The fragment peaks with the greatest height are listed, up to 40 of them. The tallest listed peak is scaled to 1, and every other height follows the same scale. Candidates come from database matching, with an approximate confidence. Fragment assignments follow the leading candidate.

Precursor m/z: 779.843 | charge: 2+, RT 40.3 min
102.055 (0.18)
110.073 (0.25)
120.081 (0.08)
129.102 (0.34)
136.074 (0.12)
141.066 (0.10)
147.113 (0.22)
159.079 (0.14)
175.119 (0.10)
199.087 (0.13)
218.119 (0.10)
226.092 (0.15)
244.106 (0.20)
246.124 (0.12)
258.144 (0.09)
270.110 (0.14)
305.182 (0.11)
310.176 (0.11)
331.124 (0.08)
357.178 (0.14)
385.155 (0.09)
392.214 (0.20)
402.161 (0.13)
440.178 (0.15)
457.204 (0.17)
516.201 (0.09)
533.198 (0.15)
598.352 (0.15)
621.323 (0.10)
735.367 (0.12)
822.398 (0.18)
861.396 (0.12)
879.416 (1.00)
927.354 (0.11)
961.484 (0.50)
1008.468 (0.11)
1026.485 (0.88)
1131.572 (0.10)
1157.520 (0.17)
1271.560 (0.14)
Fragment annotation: y(1) +K (147.113) | y(3) +SA (305.182) | y(4) +S (392.214) | y(6) +TQ (621.323) | y(7) +N (735.367) | y(8) +S (822.398) | y(9) +G (879.416) | y(10) +F (1026.485) | y(11) +M (1157.520) | y(12) +N (1271.560) | b(2) +AS (159.079) | b(4) +EN (402.161) | b(5) +M (533.198) | y(1)-H2O (129.102) | y(9)-H2O (861.396) | y(10)-H2O (1008.468) | b(2)-H2O (141.066) | b(3)-H2O (270.110) | int(SEN) (331.124) | immonium E (102.055) | immonium F (120.081)
ID: ASENMFGSNTQSSAK
ID confidence: almost certain
Intensity explained: 62% | Bond coverage: 11 of 14 | Order not fixed by the main ion series: A1-S2, T10-Q11, S13-A14

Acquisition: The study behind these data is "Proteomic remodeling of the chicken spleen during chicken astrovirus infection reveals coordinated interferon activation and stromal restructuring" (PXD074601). The specimen is from Gallus gallus. Spleen homogenized in SDS buffer, FASP digestion with trypsin/LysC after TCEP reduction and MMTS alkylation; nanoAcquity UPLC RP-18 160 min gradient, Q Exactive, data-dependent top-12 MS/MS, label-free quantification. The peptides result from digestion with trypsin. Acquired on Q Exactive.